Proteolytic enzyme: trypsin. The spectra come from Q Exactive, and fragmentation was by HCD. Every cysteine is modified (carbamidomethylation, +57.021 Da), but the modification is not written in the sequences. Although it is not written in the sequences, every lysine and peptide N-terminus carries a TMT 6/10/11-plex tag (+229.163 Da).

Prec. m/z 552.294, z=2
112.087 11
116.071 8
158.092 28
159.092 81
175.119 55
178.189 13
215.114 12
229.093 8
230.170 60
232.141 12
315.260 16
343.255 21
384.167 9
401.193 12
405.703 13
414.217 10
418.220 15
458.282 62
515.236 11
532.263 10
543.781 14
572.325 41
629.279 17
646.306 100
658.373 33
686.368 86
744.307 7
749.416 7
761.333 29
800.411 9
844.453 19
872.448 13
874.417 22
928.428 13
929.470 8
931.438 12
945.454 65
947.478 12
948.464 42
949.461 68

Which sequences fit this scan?
  LDNNWGR 0.99

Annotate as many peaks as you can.
immonium R-NH3 112.087
y1-NH3 158.092
immonium W 159.092
y1 175.119
y2-NH3 215.114
NN internal 229.093
whole tag 230.170
y2 232.141
a1 315.260
b1 343.255
y3-NH3 401.193
y3 418.220
b2 458.282
y4-NH3 515.236
y4 532.263
precursor-NH3(2+) 543.781
b3 572.325
y5-NH3 629.279
y5 646.306
a4 658.373
b4 686.368
y6-NH3 744.307
y6 761.333
a5 844.453
b5 872.448
b6 929.470

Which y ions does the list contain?
y1, y2, y3, y4, y5 and y6.